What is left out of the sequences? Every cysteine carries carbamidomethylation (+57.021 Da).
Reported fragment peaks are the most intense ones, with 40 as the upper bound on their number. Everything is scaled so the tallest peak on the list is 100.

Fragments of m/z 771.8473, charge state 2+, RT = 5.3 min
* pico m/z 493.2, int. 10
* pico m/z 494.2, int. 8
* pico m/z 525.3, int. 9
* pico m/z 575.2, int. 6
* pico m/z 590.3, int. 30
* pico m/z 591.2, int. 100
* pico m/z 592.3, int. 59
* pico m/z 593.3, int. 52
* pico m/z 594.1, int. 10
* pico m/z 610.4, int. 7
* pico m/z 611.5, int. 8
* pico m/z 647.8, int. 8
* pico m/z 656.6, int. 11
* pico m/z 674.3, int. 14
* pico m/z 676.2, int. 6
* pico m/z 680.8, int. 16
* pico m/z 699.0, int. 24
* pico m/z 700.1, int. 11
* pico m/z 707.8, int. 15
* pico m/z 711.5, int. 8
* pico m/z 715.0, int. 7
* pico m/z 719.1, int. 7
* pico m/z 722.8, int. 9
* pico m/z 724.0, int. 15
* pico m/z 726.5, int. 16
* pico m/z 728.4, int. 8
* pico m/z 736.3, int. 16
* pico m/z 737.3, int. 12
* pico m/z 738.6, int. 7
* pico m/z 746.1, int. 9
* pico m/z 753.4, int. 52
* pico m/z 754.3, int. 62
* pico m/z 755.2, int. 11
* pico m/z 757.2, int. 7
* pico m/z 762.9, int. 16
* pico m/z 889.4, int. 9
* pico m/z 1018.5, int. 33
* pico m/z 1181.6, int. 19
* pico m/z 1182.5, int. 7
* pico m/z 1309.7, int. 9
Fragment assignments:
- y_4+, 525.3
- y_10++, 656.6
- b_7+, 889.4
- b_8+ +E, 1018.5
- b_9+ +Y, 1181.6
- b_9++, 591.2
- b_10+ +K, 1309.7
- b_11++ +S, 699.0
- p-H2O++, 762.9
- b_9+ 13C, 1182.5
Ranking: {"ACRDQEEEYKSK": "almost certain, 99%"}
Bond coverage: 6 of 11; From protein: Keratin, type II cytoskeletal 78 (KRT78, Q8N1N4); Species: Homo sapiens

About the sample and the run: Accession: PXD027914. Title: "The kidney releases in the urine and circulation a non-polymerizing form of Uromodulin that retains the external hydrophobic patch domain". This sample is of Homo sapiens origin. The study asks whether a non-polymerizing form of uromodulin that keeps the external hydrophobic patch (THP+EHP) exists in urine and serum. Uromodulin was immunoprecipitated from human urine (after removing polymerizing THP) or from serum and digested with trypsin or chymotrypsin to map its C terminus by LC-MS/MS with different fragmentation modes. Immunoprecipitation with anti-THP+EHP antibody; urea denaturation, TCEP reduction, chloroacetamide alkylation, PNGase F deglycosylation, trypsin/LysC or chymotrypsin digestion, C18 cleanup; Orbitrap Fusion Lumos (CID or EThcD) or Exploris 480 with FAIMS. Sample conditions: method: Orbitrap Fusion Lumos, trypsin digest, CID. Enzyme: trypsin. Fragmentation: CID. The fragment scans are low resolution (about ±0.5 m/z).